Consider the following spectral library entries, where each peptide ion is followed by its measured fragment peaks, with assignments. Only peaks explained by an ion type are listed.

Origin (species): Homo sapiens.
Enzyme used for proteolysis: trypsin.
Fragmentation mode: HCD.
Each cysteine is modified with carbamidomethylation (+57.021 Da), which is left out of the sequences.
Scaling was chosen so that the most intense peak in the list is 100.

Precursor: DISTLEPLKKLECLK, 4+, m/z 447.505
Mz 201.12 rel 100 label a2+
Mz 129.10 rel 38 label y1-H2O+
Mz 564.84 rel 31 label y9++
Mz 790.45 rel 14 label y6+
Mz 620.36 rel 12 label y10-H2O++
Mz 662.35 rel 11 label y5+
Mz 918.54 rel 10 label y7+
Mz 147.11 rel 9 label y1+
Mz 229.12 rel 8 label b2+
Mz 130.09 rel 7 label y1-NH3+
Mz 549.27 rel 6 label y4+
Mz 1128.68 rel 5 label y9+
Chance of being right: 99%